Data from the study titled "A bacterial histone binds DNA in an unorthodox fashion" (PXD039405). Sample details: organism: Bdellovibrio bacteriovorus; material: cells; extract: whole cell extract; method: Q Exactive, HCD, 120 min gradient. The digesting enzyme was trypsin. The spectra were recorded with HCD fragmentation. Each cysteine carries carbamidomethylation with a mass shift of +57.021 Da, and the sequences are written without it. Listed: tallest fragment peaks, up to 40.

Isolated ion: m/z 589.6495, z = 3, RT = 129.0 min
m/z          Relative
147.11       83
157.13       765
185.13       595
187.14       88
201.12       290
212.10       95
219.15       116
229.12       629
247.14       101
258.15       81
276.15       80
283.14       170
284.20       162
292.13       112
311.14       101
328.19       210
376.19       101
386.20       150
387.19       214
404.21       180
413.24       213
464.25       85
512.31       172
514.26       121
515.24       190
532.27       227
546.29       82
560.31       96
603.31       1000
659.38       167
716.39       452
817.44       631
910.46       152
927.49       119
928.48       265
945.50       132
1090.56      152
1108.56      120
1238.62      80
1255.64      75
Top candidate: ALVEVFYQTLAQQEK (99%)
Theoretical neutral mass: 1765.9251 Da; Mass error: +0.9 ppm; Bond coverage: 13 of 14; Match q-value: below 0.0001; Protein match: LysR family transcriptional regulator (B9G79_13235, A0A1Z3NAF6); Residues: 286-300; Organism: Bdellovibrio bacteriovorus
Assigned peaks: 147.11 [y(1)] | 157.13 [a(2)] | 185.13 [b(2)] | 201.12 [internal VE-28] | 219.15 [internal VF-28] | 229.12 [internal VE] | 247.14 [internal VF] | 258.15 [y(2)-18] | 276.15 [y(2)] | 283.14 [internal FY-28] | 284.20 [b(3)] | 292.13 [internal YQ] | 311.14 [internal FY] | 376.19 [internal EVF] | 386.20 [y(3)-18] | 387.19 [y(3)-17] | 404.21 [y(3)] | 413.24 [b(4)] | 464.25 [y(8)-18^2] | 512.31 [b(5)] | 514.26 [y(4)-18] | 515.24 [y(4)-17] | 532.27 [y(4)] | 603.31 [y(5)] | 659.38 [b(6)] | 716.39 [y(6)] | 817.44 [y(7)] | 927.49 [y(8)-18] | 928.48 [y(8)-17] | 945.50 [y(8)] | 1090.56 [y(9)-18] | 1108.56 [y(9)] | 1255.64 [y(10)]